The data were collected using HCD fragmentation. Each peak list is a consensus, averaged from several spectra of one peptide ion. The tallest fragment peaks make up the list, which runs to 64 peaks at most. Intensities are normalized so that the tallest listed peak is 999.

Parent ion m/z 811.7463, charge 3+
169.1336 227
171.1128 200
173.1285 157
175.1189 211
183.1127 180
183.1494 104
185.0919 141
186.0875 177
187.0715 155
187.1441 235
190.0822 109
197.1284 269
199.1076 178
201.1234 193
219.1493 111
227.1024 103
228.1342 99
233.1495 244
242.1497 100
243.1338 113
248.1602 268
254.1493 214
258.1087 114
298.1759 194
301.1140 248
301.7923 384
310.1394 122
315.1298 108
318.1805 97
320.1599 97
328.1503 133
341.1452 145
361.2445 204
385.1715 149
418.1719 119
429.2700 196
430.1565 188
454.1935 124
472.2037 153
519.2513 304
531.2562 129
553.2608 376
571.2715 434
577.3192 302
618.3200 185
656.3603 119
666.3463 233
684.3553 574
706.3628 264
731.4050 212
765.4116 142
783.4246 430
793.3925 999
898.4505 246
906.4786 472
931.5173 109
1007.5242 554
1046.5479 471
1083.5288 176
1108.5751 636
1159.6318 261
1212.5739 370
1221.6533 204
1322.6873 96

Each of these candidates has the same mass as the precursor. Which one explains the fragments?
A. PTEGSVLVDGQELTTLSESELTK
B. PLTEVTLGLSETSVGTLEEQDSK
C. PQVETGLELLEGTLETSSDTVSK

Select A (PTEGSVLVDGQELTTLSESELTK).

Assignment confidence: 0.99
Matched peaks: 171.11 a2, 173.13 internal LS-CO, 183.11 internal LS-H2O, 186.09 internal GQ, 187.07 internal EG, 199.11 b2, 201.12 internal LS, 243.13 internal EL, 248.16 y2, 258.11 internal QE, 301.11 internal DGQ, 310.14 b3-H2O, 315.13 internal GQE, 328.15 b3, 361.24 y3, 385.17 b4, 429.27 internal LTTL, 430.16 internal DGQE, 454.19 b5-H2O, 472.20 b5, 553.26 b6-H2O, 571.27 b6, 577.32 y5, 656.36 a7, 666.35 b7-H2O, 684.36 b7, 706.36 y6, 765.41 b8-H2O, 783.42 b8, 793.39 y7, 898.45 b9, 906.48 y8, 1007.52 y9, 1083.53 b11, 1108.58 y10, 1212.57 b12, 1221.65 y11